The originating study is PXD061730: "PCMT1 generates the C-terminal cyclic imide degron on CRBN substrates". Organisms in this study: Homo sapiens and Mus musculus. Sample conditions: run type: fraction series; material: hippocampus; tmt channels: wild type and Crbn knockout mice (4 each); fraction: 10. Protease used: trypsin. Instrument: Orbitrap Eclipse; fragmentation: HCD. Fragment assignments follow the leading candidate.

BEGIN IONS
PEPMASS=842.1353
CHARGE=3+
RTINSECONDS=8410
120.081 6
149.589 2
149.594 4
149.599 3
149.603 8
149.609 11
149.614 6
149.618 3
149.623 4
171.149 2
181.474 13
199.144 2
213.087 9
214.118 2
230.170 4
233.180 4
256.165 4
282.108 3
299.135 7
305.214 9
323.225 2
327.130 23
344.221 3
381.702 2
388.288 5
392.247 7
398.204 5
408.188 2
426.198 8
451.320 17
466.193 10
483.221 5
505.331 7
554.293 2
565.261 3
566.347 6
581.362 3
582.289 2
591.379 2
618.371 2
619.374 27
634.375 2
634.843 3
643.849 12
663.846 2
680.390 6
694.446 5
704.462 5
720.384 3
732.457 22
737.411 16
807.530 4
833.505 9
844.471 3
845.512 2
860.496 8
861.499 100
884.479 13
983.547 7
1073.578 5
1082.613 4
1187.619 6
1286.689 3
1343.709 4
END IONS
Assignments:
- b5, 861.499
- b3, 619.374
- internal PDN, 327.130
- b4, 732.457
- y1, 451.320
- y4, 737.411
- y5, 884.479
- a5, 833.505
- whole tag, 305.214
- internal PD, 213.087
- internal PDNV, 426.198
- y6, 983.547
- b1, 392.247
- b2, 505.331
- b8, 1187.619
- y3, 680.390
- y2, 566.347
- Imm-F, 120.081
- a4, 704.462
- internal PDNVG, 483.221
- b7, 1073.578
- y7, 1082.613
- internal VGV, 256.165
- b10, 1343.709
- y4-NH3, 720.384
- b5-NH3, 844.471
- b9, 1286.689
- internal VV-CO, 171.149
- internal NV, 214.118
- a3, 591.379
- internal PDNVGV, 582.289
- internal VV, 199.144
Hits: {"(tmtpro)-SLNLEPDNVGVVVFGNDK(tmtpro)": 0.99}
PTMs: a TMTpro tag on the N-terminus and a TMTpro tag on K18
Formula: C100[13C]14H184N24[15N]4O35
Intensity explained: 69%
Backbone bonds with an ion: 16 of 17
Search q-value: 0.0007
Observed mass: 2523.384 Da
Cleavage: one end was not made by the enzyme